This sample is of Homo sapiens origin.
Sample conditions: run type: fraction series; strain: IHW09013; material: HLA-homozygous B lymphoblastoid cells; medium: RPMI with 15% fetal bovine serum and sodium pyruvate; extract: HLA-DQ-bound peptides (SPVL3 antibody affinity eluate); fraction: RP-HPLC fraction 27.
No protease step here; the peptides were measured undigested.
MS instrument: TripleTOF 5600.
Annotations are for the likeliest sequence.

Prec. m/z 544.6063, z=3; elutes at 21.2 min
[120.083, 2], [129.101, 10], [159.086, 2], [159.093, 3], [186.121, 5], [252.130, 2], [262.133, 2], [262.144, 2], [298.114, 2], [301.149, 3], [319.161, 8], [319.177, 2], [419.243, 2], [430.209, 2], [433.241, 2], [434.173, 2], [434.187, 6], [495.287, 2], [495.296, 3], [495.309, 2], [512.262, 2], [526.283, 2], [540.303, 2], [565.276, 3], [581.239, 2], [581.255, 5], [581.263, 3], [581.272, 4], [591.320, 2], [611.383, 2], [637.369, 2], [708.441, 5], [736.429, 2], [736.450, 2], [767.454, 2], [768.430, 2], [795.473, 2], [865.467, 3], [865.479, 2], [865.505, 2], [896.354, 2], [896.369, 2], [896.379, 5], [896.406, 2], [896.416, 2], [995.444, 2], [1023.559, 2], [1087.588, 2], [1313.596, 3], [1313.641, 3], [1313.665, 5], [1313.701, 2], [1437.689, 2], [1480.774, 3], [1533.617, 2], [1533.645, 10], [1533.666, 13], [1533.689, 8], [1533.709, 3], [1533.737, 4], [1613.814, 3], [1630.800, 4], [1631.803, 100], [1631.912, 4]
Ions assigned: 120.083: imm F, 159.093: imm W, 262.144: y2, 301.149: y3-H2O, 319.161: y3, 319.177: b7^2, 433.241: b9^2, 434.187: y4, 495.296: b5, 512.262: y14^3, 526.283: b10^2, 581.255: y5, 637.369: b7, 708.441: a8, 736.429: b8, 865.479: b9, 896.379: y7, 995.444: y8, 1313.641: b12, 1437.689: y13, 1480.774: b14-H2O, 1631.803: parent
Possible sequences:
- PPTAKAAVEWFDGKD	99%
Modified residues: none
Monoisotopic mass: 1630.7991 Da
Error: -1.3 ppm
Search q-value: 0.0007
Protein match: RNA-binding protein EWS (EWSR1, Q01844)
Protein's organism: Homo sapiens
Neutral mass: 1630.797 Da